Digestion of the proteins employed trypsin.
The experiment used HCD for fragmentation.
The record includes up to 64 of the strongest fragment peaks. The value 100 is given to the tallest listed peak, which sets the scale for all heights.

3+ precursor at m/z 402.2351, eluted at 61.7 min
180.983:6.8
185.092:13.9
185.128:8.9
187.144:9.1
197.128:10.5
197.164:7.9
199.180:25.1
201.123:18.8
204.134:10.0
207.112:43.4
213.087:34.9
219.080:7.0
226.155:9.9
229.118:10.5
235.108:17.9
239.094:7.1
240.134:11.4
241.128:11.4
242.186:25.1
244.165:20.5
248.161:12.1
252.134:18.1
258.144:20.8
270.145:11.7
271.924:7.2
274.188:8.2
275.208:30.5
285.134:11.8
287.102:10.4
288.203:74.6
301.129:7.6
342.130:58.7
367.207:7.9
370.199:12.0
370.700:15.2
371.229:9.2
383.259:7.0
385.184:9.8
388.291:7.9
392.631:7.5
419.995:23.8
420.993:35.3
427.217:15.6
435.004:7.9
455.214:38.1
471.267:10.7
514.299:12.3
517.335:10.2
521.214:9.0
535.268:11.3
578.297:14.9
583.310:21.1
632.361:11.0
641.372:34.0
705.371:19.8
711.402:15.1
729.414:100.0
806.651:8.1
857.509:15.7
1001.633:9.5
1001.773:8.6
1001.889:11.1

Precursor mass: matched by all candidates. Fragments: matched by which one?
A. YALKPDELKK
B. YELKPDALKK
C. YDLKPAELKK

The answer is A. The number of matched b and y ions is 7 for A, 2 for B and 3 for C.

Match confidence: very high
Peak assignments: 275.208: y2, 388.291: y3, 517.335: y4, 632.361: y5, 729.414: y6, 857.509: y7, 235.108: b2, 711.402: y6-H2O, 207.112: a2, 342.130: PDE internal, 371.229: ELK internal, 455.214: PDEL internal, 583.310: PDELK internal